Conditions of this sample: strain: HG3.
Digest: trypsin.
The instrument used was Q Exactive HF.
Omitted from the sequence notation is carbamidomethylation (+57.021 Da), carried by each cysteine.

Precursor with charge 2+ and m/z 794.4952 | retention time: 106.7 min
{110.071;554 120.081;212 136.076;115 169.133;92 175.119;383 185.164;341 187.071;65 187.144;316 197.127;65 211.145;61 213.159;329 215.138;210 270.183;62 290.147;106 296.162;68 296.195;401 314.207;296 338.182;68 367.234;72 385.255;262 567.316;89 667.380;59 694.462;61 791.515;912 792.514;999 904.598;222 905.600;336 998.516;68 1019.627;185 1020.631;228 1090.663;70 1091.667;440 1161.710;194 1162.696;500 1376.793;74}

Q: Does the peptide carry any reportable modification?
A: None to report.

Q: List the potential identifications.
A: VLTIAADLPPLVPLR - 99%

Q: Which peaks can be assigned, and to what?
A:
m/z 169.133: int VP-28
m/z 175.119: y1
m/z 185.164: a2
m/z 187.071: int AD
m/z 187.144: int LT-28
m/z 197.127: int VP
m/z 211.145: int LP
m/z 213.159: b2
m/z 215.138: int LT
m/z 296.195: b3-18
m/z 314.207: b3
m/z 385.255: y3
m/z 694.462: y6
m/z 791.515: y7
m/z 904.598: y8
m/z 1019.627: y9
m/z 1020.631: y9 iso1
m/z 1090.663: y10
m/z 1161.710: y11

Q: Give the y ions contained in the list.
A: y1, y3, y6, y7, y8, y9, y10 and y11.